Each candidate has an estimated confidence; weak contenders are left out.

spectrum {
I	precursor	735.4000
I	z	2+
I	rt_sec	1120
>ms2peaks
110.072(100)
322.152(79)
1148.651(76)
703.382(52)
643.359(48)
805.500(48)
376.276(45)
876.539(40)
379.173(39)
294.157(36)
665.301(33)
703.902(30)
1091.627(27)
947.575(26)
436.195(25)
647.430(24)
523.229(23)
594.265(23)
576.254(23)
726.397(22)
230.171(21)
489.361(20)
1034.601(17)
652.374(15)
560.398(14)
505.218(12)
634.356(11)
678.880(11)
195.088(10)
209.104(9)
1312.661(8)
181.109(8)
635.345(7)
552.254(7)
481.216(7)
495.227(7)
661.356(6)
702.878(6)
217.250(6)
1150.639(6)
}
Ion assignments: 376.276 (y1); 489.361 (y2); 560.398 (y3); 647.430 (y4); 805.500 (y6); 876.539 (y7); 947.575 (y8); 1034.601 (y9); 1091.627 (y10); 1148.651 (y11); 643.359 (y12^2); 678.880 (y13^2); 322.152 (b3); 379.173 (b4); 436.195 (b5); 523.229 (b6); 594.265 (b7); 665.301 (b8); 634.356 (y12-H2O^2); 505.218 (b6-H2O); 576.254 (b7-H2O); 294.157 (a3); 726.397 (parent-H2O^2); 181.109 (int. AH-CO); 195.088 (int. HG); 209.104 (int. AH); 110.072 (Imm-H); 230.171 (whole tag)
Candidates: {"(+42.01)-AAHGGSAAASSALK(+229.16)": "99%"}
Chemical formula: C59[13C]4H105N18[15N]O21
Theoretical neutral mass: 1468.7837 Da
Mass error: +1.2 ppm
Backbone bonds with an ion: 12 of 13
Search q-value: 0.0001
Neutral mass: 1468.785 Da

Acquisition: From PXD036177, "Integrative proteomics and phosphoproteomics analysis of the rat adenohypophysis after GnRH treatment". Species: Rattus norvegicus. The sample: material: adenohypophysis; multiplexed conditions: negative control and GnRH (gonadorelin) treated. The proteins were cleaved with trypsin. Fragmentation: HCD; instrument: Q Exactive HF.